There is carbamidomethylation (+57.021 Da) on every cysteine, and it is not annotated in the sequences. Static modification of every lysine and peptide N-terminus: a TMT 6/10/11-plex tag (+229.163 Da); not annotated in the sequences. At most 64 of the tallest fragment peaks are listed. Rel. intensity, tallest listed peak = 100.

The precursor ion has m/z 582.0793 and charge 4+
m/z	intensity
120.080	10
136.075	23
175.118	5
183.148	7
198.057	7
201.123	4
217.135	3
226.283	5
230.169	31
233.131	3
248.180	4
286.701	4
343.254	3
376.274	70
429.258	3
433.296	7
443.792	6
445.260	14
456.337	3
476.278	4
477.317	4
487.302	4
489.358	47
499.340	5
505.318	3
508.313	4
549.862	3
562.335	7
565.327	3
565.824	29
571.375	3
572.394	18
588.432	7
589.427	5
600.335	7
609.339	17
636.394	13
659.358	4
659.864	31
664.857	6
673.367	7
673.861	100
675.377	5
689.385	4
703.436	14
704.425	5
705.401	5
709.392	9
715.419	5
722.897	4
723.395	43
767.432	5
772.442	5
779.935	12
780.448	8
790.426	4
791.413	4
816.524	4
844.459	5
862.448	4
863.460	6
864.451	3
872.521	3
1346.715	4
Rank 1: GKIEEDSEVLMM[Oxidation]IK
Estimated probability: 0.95
Elemental formula: C93[13C]12H180N19[15N]3O31S2; Calculated monoisotopic mass: 2324.2940 Da; Error: -2.5 ppm; Explained intensity: 61%; Backbone bonds with an ion: 10 of 13; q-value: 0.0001; Protein match: Protein CutA (CUTA, O60888); Residues: 111-124; Species: Homo sapiens; Observed mass: 2324.288 Da; Stretches of unproven order: G1-E4
Explained peaks:
120.080	10	unassigned
136.075	23	unassigned
175.118	5	unassigned
183.148	7	unassigned
198.057	7	unassigned
201.123	4	unassigned
217.135	3	unassigned
226.283	5	unassigned
230.169	31	intact tag
233.131	3	unassigned
248.180	4	unassigned
286.701	4	unassigned
343.254	3	unassigned
376.274	70	y1
429.258	3	unassigned
433.296	7	unassigned
443.792	6	b4^2
445.260	14	unassigned
456.337	3	unassigned
476.278	4	unassigned
477.317	4	unassigned
487.302	4	unassigned
489.358	47	y2
499.340	5	unassigned
505.318	3	unassigned
508.313	4	b5^2
549.862	3	unassigned
562.335	7	unassigned
565.327	3	unassigned
565.824	29	b6^2
571.375	3	unassigned
572.394	18	y3-CH4SO
588.432	7	unassigned
589.427	5	unassigned
600.335	7	b7-H2O^2
609.339	17	b7^2
636.394	13	y3
659.358	4	unassigned
659.864	31	unassigned
664.857	6	b8-H2O^2
673.367	7	unassigned
673.861	100	b8^2
675.377	5	unassigned
689.385	4	unassigned
703.436	14	y4-CH4SO
704.425	5	unassigned
705.401	5	unassigned
709.392	9	unassigned
715.419	5	unassigned
722.897	4	unassigned
723.395	43	b9^2
767.432	5	y4
772.442	5	unassigned
779.935	12	b10^2
780.448	8	unassigned
790.426	4	unassigned
791.413	4	unassigned
816.524	4	y5-CH4SO
844.459	5	unassigned
862.448	4	unassigned
863.460	6	unassigned
864.451	3	unassigned
872.521	3	unassigned
1346.715	4	b8

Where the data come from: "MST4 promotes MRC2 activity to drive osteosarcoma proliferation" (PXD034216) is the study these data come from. Species sampled: Homo sapiens. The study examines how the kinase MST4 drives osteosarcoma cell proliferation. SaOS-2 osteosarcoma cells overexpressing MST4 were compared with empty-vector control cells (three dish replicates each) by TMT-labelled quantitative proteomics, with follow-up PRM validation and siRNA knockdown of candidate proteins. Sample conditions: strain: SaOS-2; material: osteosarcoma cells; tmt mix: MST4 overexpression and empty vector control, three replicates each. Peptides were generated by digestion with trypsin. Spectra were acquired by HCD fragmentation; the instrument was Orbitrap Fusion.